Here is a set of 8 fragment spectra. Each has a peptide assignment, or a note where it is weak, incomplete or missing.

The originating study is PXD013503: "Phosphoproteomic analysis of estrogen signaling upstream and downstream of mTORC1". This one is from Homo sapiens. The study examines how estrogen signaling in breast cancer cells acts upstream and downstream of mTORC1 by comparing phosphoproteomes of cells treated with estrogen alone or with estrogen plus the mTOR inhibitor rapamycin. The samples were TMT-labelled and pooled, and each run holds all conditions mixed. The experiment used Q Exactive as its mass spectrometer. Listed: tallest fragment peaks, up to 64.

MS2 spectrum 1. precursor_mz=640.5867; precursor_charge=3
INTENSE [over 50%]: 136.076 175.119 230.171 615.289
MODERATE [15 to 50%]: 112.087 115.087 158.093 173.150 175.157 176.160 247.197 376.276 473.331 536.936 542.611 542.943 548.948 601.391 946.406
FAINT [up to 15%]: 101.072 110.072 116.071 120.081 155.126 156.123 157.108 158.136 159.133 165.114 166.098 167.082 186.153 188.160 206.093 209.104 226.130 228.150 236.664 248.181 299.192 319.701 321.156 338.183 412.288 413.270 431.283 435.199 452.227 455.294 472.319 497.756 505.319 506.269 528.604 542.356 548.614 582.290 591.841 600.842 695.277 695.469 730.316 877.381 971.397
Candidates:
1. (tmt)-S(ph)RS(ph)RS(ph)FDYNYR 99%
Modified residues: a TMT 6/10/11-plex tag on the N-terminus, phosphorylation on S1, phosphorylation on S3 and phosphorylation on S5
Theoretical neutral mass: 1918.7368 Da
Observed mass: 1918.738 Da
Labelled peaks:
- 112.09: imm. R-NH3
- 120.08: imm. F
- 136.08: imm. Y
- 157.11: y1-H2O
- 158.09: y1-NH3
- 175.12: y1
- 228.15: b2-H3PO4++
- 230.17: cleaved tag
- 321.16: y2-NH3
- 338.18: y2
- 435.20: y3-NH3
- 452.23: y3
- 455.29: b2-H3PO4
- 615.29: y4
- 730.32: y5
- 877.38: y6
- 946.41: y7-H3PO4

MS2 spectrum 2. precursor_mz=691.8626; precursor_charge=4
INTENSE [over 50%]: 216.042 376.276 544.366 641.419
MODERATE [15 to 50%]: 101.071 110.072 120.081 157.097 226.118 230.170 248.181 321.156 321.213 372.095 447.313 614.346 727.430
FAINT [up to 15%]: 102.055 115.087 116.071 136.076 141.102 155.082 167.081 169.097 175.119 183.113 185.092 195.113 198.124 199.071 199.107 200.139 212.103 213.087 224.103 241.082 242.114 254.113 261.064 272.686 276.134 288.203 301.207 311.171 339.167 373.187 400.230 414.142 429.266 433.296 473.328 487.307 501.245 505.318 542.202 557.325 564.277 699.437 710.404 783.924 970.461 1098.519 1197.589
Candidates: no peptide assigned
Observed mass: 2763.421 Da

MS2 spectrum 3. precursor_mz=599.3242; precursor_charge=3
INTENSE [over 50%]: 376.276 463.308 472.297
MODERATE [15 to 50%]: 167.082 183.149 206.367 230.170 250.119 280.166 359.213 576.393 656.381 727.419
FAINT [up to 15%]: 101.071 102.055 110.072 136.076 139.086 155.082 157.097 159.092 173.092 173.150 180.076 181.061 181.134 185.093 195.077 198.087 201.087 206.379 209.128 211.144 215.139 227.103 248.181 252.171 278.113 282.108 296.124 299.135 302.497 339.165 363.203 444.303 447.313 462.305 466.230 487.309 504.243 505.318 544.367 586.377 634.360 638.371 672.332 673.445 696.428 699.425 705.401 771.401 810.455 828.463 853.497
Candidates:
1. (tmt)-EIPSATQS(ph)PISK(tmt) 98%
Modified residues: a TMT 6/10/11-plex tag on the N-terminus, phosphorylation on S8 and a TMT 6/10/11-plex tag on K12
Theoretical neutral mass: 1794.9534 Da
Observed mass: 1794.951 Da
Labelled peaks:
- 101.07: imm. Q
- 102.06: imm. E
- 155.08: int(AT-H2O)
- 157.10: int(PS-CO)
- 167.08: int(PS-H2O)
- 173.09: int(AT)
- 183.15: int(IP-CO)
- 185.09: int(PS)
- 211.14: int(IP)
- 230.17: cleaved tag
- 359.21: b1
- 376.28: y1
- 444.30: a2
- 463.31: y2
- 472.30: b2
- 576.39: y3
- 638.37: b4-H2O
- 656.38: b4
- 673.45: y4
- 699.43: a5
- 727.42: b5
- 810.46: b6-H2O
- 828.46: b6

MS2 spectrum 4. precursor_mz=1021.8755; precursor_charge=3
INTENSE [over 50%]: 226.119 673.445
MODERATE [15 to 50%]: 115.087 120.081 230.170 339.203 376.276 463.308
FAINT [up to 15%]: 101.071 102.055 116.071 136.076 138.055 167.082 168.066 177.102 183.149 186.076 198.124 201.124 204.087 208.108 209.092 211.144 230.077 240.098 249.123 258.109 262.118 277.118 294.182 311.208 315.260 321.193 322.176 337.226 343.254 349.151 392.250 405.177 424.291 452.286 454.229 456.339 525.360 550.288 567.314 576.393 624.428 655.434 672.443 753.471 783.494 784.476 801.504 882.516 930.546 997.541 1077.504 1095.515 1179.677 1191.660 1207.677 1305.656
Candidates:
1. (tmt)-IIS(ph)VEEDPLPQLLDGGFEQPLSK(tmt) via the M+1 peak 99%
Modified residues: a TMT 6/10/11-plex tag on the N-terminus, phosphorylation on S3 and a TMT 6/10/11-plex tag on K23
Theoretical neutral mass: 3061.6030 Da
Observed mass: 3062.605 Da (M+1 peak)
Labelled peaks:
- 101.07: imm. Q
- 102.06: imm. E
- 120.08: imm. F
- 183.15: int(PL-CO)
- 198.12: int(PQ-CO)
- 201.12: int(LS)
- 211.14: int(PL)
- 226.12: int(PQ)
- 230.08: int(DGG)
- 230.17: cleaved tag
- 240.10: int(EQ-H2O)
- 249.12: int(FE-CO)
- 258.11: int(EQ)
- 262.12: int(GGF)
- 277.12: int(FE)
- 315.26: a1
- 337.23: y4++
- 339.20: int(LPQ)
- 343.25: b1
- 376.28: y1
- 392.25: y5-H2O++
- 405.18: int(FEQ)
- 452.29: int(LPQL)
- 456.34: b2
- 463.31: y2
- 525.36: b3-H3PO4
- 567.31: int(PQLLD)
- 576.39: y3
- 624.43: b4-H3PO4
- 655.43: y4-H2O
- 673.45: y4
- 753.47: b5-H3PO4
- 783.49: y5-H2O
- 784.48: y5-NH3
- 801.50: y5
- 882.52: b6-H3PO4
- 930.55: y6
- 997.54: b7-H3PO4
- 1077.50: b7-H2O
- 1095.52: b7
- 1191.66: y9
- 1207.68: b9-H3PO4
- 1305.66: b9

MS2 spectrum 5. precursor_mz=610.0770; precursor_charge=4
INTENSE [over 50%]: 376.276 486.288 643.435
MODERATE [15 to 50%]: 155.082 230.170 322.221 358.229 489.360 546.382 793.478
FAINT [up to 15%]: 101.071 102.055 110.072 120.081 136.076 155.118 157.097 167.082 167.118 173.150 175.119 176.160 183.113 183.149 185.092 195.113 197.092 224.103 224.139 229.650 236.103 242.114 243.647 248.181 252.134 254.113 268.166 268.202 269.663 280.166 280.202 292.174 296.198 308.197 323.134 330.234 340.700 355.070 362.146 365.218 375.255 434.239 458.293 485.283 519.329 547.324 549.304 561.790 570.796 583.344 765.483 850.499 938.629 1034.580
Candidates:
1. (tmt)-QQPPLGPSSS(ph)LLS(ph)LPGLK(tmt) 30%
2. (tmt)-QQPPLGPSS(ph)SLLS(ph)LPGLK(tmt) 30%
3. (tmt)-QQPPLGPSS(ph)S(ph)LLSLPGLK(tmt) 25%
Too few site-determining ions to place the modification firmly.
Observed mass: 2436.279 Da
Labelled peaks under the best match:
- 101.07: imm. Q
- 155.08: int(GP)
- 157.10: int(PS-CO)
- 167.08: int(PS-H2O)
- 167.12: int(PP-CO)
- 185.09: int(PS)
- 195.11: int(PP)
- 224.10: int(GPS-H2O)
- 230.17: cleaved tag
- 242.11: int(GPS)
- 268.17: int(PLG)
- 308.20: int(PPL)
- 322.22: y4++
- 330.23: a1
- 358.23: b1
- 365.22: int(PPLG)
- 376.28: y1
- 458.29: a2
- 486.29: b2
- 489.36: y2
- 546.38: y3
- 549.30: int(PPLGPS)
- 583.34: b3
- 643.44: y4
- 765.48: a5
- 793.48: b5
- 850.50: b6
- 938.63: y7-H3PO4
- 1034.58: b8

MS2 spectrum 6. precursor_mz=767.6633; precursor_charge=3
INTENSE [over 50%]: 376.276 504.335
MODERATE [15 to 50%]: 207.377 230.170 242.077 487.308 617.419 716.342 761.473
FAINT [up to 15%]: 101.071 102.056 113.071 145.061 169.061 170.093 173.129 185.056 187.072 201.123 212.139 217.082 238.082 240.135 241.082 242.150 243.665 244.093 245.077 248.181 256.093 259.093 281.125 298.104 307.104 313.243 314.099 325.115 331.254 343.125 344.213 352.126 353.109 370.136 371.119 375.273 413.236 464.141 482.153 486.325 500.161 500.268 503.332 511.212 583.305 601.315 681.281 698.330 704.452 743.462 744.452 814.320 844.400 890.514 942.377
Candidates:
1. (tmt)-NS(ph)STDQGS(ph)DEEGSLQK(tmt) via the M+1 peak 95%
Modified residues: a TMT 6/10/11-plex tag on the N-terminus, phosphorylation on S2, phosphorylation on S8 and a TMT 6/10/11-plex tag on K16
Theoretical neutral mass: 2298.9660 Da
Observed mass: 2299.968 Da (M+1 peak)
Labelled peaks:
- 101.07: imm. Q
- 102.06: imm. E
- 145.06: int(GS)
- 169.06: int(EG-H2O)
- 173.13: int(SL-CO)
- 187.07: int(EG)
- 201.12: int(SL)
- 217.08: int(TD)
- 230.17: cleaved tag
- 241.08: int(EE-H2O)
- 242.15: int(LQ)
- 244.09: int(DQ)
- 245.08: int(DE)
- 259.09: int(EE)
- 344.21: b1
- 376.28: y1
- 413.24: b2-H3PO4
- 486.33: y2-H2O
- 487.31: y2-NH3
- 500.27: b3-H3PO4
- 504.34: y2
- 511.21: b2
- 601.32: b4-H3PO4
- 617.42: y3
- 681.28: b4-H2O
- 704.45: y4
- 716.34: b5-H3PO4
- 743.46: y5-H2O
- 744.45: y5-NH3
- 761.47: y5
- 814.32: b5
- 844.40: b6-H3PO4
- 890.51: y6
- 942.38: b6

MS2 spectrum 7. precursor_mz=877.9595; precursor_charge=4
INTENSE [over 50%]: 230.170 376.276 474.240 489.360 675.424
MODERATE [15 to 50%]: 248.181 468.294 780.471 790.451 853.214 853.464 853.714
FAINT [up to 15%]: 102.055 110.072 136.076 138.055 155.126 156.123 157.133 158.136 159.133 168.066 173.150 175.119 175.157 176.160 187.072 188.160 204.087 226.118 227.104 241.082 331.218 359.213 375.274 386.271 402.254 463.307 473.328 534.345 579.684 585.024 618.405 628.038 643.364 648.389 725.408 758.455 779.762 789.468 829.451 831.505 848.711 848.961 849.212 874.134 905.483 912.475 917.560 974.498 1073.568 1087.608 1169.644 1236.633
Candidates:
1. (tmt)-EDK(tmt)PK(tmt)PVRDEYEYVS(ph)DDGELK(tmt) via the M+1 peak 99%
Modified residues: a TMT 6/10/11-plex tag on the N-terminus, a TMT 6/10/11-plex tag on K3, a TMT 6/10/11-plex tag on K5, phosphorylation on S15 and a TMT 6/10/11-plex tag on K21
Theoretical neutral mass: 3506.7993 Da
Observed mass: 3507.809 Da (M+1 peak)
Labelled peaks:
- 102.06: imm. E
- 136.08: imm. Y
- 187.07: int(GE)
- 230.17: cleaved tag
- 331.22: a1
- 359.21: b1
- 376.28: y1
- 474.24: b2
- 489.36: y2
- 585.02: b9+++
- 618.41: y3
- 628.04: b10+++
- 675.42: y4
- 725.41: b12+++
- 779.76: b13+++
- 790.45: y5
- 831.51: b3
- 853.21: precursor-H3PO4++++
- 853.46: precursor-H3PO4++++ 13C
- 853.71: precursor-H3PO4++++ 13C2
- 905.48: y6
- 974.50: y7-H3PO4
- 1073.57: y8-H3PO4
- 1087.61: b12++
- 1236.63: y9-H3PO4

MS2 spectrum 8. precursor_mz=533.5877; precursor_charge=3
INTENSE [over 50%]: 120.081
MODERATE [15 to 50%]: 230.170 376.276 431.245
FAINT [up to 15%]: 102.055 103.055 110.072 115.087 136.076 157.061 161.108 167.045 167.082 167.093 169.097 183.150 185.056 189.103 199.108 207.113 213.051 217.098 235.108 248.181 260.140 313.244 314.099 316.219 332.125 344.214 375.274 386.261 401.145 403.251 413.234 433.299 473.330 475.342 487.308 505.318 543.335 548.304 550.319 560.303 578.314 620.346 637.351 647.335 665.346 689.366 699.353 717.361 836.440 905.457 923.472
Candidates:
1. (tmt)-NSFSFS(ph)DEK(tmt) 98%
Modified residues: a TMT 6/10/11-plex tag on the N-terminus, phosphorylation on S6 and a TMT 6/10/11-plex tag on K9
Theoretical neutral mass: 1597.7431 Da
Observed mass: 1597.741 Da
Labelled peaks:
- 102.06: imm. E
- 120.08: imm. F
- 207.11: int(SF-CO)
- 217.10: int(SF-H2O)
- 230.17: cleaved tag
- 235.11: int(SF)
- 316.22: a1
- 344.21: b1
- 376.28: y1
- 403.25: a2
- 413.23: b2-H2O
- 431.25: b2
- 487.31: y2-H2O
- 505.32: y2
- 550.32: a3
- 560.30: b3-H2O
- 578.31: b3
- 620.35: y3
- 637.35: a4
- 647.34: b4-H2O
- 665.35: b4
- 689.37: y4-H3PO4
- 836.44: y5-H3PO4
- 923.47: y6-H3PO4